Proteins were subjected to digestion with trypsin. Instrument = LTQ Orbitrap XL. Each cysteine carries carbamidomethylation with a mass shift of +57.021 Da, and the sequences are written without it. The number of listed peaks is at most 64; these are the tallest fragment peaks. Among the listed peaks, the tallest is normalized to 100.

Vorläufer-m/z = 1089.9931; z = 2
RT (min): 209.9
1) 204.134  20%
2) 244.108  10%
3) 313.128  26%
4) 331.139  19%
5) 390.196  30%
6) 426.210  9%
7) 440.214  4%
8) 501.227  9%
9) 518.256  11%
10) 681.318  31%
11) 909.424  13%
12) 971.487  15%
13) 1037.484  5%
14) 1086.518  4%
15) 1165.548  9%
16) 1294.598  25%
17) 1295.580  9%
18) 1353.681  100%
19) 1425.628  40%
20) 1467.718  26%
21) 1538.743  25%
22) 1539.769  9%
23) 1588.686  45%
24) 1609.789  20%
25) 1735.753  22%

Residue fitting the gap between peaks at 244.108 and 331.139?
The residue mass of serine (S) is 87.032, which matches the gap of 87.031.

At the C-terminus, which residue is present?
Residue: lysine (K).

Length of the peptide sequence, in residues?
Residue count: 18.

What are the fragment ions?
204.134 [y2 +GK] | 390.196 [y4 +GE] | 518.256 [y5 +Q] | 681.318 [y6 +Y] | 909.424 [y8 +DL] | 1037.484 [y9 +Q] | 1165.548 [y10 +Q] | 1294.598 [y11 +E] | 1425.628 [y12 +M] | 1588.686 [y13 +Y] | 1735.753 [y14 +F] | 244.108 [b2 +GW] | 331.139 [b3 +S] | 501.227 [y5-NH3] | 313.128 [b3-H2O] | 426.210 [b4-H2O]

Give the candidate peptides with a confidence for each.
GWSLFYMEQQDLYQGEGK
Posterior probability: 99%
Could also be: none found

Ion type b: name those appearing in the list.
b2 and b3.

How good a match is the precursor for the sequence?
With a calculated m/z of 1089.9937, the error comes to -0.5 ppm.

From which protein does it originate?
Glutathione synthetase (gshB, Q88D35), residues 33 to 50.

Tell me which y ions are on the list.
y2, y4, y5, y6, y8, y9, y10, y11, y12, y13 and y14.